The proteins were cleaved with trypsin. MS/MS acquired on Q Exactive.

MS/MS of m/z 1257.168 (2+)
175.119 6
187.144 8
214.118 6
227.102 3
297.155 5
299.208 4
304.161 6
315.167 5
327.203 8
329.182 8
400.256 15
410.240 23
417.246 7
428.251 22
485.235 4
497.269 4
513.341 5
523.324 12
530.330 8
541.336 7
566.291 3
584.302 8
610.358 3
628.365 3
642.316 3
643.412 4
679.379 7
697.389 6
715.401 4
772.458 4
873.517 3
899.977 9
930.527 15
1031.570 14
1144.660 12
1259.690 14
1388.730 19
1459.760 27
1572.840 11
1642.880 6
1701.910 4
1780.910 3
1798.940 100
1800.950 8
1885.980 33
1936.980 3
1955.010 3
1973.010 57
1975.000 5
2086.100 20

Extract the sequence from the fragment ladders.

Precursor (2+) at m/z 1257.168: neutral mass 2512.321 Da.

y series, read from the C-terminus, beginning at water plus a proton (19.018):
y1 175.119: +156.101 = R
y2 304.161: +129.042 = E
y3 417.246: +113.085 = L/I
y4 530.330: +113.084 = L/I
y5 643.412: +113.082 = L/I
y6 772.458: +129.046 = E
y8 930.527: +158.069 = a gap that may be A + S, or G + T (this step gives no order)
y9 1031.570: +101.043 = T
y10 1144.660: +113.090 = L/I
y11 1259.690: +115.030 = D
y12 1388.730: +129.040 = E
y13 1459.760: +71.030 = A
y14 1572.840: +113.080 = L/I
y16 1798.940: +226.100 = a gap that may be E + P (this step gives no order)
y17 1885.980: +87.040 = S
y18 1973.010: +87.030 = S
y19 2086.100: +113.090 = L/I
From the final y ion to the full peptide (MH+): 427.23 = a gap that this step does not resolve

b-ion ladder, read starting at the N-terminus, from a single proton (1.007):
b ion 329.182: +328.175 = a gap that this step does not resolve
b ion 428.251: +99.069 = V
b ion 541.336: +113.085 = L/I
b ion 628.365: +87.029 = S
b ion 715.401: +87.036 = S

Reading, N- to C-terminus: [328.175 Da]VLSS[226.100 Da]LAEDLT[158.069 Da]ELLLER (unresolved stretches are given as masses). I and L are not distinguished.

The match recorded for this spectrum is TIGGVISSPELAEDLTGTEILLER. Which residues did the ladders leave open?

TIGG accounts for the 328.175 gap (calc. 328.175).
PE accounts for the 226.100 gap (calc. 226.095).
GT accounts for the 158.069 gap (calc. 158.069).
Peptide mass: 2512.327 Da (calculated).

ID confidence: almost certain
Interpreted peaks:
- 175.119: y1
- 187.144: a2
- 214.118: GGV internal
- 227.102: PE internal
- 304.161: y2
- 327.203: IGGV internal
- 329.182: b4
- 400.256: a5
- 410.240: b5-H2O
- 417.246: y3
- 428.251: b5
- 513.341: a6
- 523.324: b6-H2O
- 530.330: y4
- 541.336: b6
- 610.358: b7-H2O
- 628.365: b7
- 643.412: y5
- 697.389: b8-H2O
- 715.401: b8
- 772.458: y6
- 899.977: y16++
- 930.527: y8
- 1031.570: y9
- 1144.660: y10
- 1259.690: y11
- 1388.730: y12
- 1459.760: y13
- 1572.840: y14
- 1798.940: y16
- 1885.980: y17
- 1955.010: y18-H2O
- 1973.010: y18
- 2086.100: y19